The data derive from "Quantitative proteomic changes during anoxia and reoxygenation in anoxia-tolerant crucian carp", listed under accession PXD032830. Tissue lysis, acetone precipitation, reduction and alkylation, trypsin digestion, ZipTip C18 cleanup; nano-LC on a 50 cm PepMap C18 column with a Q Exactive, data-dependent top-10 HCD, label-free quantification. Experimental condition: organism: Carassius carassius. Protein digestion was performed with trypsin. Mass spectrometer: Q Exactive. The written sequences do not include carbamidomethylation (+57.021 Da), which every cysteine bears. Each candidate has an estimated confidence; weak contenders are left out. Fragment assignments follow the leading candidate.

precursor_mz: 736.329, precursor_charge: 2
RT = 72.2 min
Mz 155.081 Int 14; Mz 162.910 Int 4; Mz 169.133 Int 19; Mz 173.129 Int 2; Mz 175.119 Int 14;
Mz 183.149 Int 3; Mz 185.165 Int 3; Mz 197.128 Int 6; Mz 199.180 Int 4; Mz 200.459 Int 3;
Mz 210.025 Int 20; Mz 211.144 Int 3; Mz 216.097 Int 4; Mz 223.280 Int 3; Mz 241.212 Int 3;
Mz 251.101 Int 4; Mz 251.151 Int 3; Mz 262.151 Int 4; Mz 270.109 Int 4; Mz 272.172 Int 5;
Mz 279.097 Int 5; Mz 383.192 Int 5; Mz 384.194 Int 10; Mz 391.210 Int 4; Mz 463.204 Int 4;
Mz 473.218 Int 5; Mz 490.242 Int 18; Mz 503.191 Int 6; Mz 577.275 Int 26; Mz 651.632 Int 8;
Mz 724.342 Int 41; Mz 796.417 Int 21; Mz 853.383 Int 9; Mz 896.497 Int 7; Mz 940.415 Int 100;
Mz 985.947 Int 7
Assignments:
y8 940.415
y6 724.342
y5 577.275
int. PV-CO 169.133
y4 490.242
int. GP 155.081
y1 175.119
y7 853.383
int. PV 197.128
y4-NH3 473.218
b2 279.097
a2 251.101
int. DGP 270.109
y2 262.151
Assignment: YDGPVSEFSPMSR
Match probability: 99%
Modified residues: none; Elemental formula: C64H94N16O22S; Monoisotopic mass: 1470.6449 Da; Share of listed intensity explained: 67%; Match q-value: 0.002; Precursor neutral mass: 1470.643 Da